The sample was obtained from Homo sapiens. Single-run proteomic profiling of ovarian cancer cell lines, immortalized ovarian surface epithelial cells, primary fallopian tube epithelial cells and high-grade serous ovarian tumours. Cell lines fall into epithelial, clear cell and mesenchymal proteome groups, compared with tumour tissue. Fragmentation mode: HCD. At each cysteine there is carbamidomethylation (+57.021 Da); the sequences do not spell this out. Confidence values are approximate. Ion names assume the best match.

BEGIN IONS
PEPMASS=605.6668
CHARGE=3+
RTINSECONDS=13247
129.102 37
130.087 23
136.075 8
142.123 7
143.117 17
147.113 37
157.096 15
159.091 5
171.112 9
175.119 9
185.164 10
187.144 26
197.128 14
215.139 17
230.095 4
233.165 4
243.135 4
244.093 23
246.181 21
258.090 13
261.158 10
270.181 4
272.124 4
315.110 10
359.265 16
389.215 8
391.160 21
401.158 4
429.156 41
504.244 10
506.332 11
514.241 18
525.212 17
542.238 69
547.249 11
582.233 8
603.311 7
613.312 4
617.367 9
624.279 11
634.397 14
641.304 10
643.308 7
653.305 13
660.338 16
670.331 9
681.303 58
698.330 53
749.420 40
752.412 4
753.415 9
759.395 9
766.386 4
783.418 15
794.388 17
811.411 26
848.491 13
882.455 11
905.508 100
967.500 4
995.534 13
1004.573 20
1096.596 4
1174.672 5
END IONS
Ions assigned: y1 +K = 147.113, y2 +V = 246.181, y3 +L = 359.265, y4 +F = 506.332, y5 +Q = 634.397, y6 +D = 749.420, y7 +V = 848.491, y8 +G = 905.508, y9 +V = 1004.573, y11 +GL = 1174.672, b2 +PC = 258.090, b3 +G = 315.110, b4 +N = 429.156, b5 +I = 542.238, b6 +V = 641.304, b7 +G = 698.330, b8 +L = 811.411, b10 +VG = 967.500, y1-H2O = 129.102, y1-NH3 = 130.087, y5-NH3 = 617.367, b5-NH3 = 525.212, b6-NH3 = 624.279, b7-NH3 = 681.303, b8-NH3 = 794.388, a2 = 230.095, a4 = 401.158, a5 = 514.241, a6 = 613.312, a7 = 670.331, a8 = 783.418, GL-CO internal = 143.117, VG internal = 157.096, GL internal = 171.112, FL-CO internal = 233.165, DQ internal = 244.093, FL internal = 261.158, IVG internal = 270.181, GVD internal = 272.124, QFL internal = 389.215, DQF internal = 391.160, DQFL internal = 504.244
First choice: PCGNIVGLVGVDQFLVK, 0.99
Chemical formula: C82H135N21O23S
Error: +1.4 ppm
Matched intensity: 80%
Source protein: Elongation factor 2 (EEF2, P13639)
Measured neutral mass: 1813.979 Da
Residues the ladder does not order: P1-C2